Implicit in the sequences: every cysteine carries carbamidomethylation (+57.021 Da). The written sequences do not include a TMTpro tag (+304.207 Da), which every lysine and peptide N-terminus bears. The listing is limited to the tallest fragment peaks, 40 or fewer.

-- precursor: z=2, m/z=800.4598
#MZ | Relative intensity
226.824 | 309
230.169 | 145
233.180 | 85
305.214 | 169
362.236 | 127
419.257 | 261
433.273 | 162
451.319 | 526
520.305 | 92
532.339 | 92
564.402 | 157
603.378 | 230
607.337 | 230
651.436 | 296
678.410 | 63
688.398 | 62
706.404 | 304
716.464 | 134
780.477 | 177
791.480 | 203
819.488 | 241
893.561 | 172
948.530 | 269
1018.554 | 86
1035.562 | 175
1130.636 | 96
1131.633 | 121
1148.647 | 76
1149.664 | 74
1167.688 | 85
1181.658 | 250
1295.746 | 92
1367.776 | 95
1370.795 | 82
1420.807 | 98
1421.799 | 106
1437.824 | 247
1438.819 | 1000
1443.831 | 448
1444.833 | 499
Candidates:
* NPVQIINEAAAR | 60%
Precursor neutral mass: 1598.905 Da
Peak assignments: 419.257 [b1], 1181.658 [y11], 305.214 [tag ion]

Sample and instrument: This sample is of Bdellovibrio bacteriovorus HD100 origin. Experimental condition: strain: HD100 and K-12 MG1655; material: cell pellet; genotype: wild type; medium: Ca/HEPES buffer. Digestion protease: trypsin. The instrument in this experiment was Orbitrap Fusion Lumos.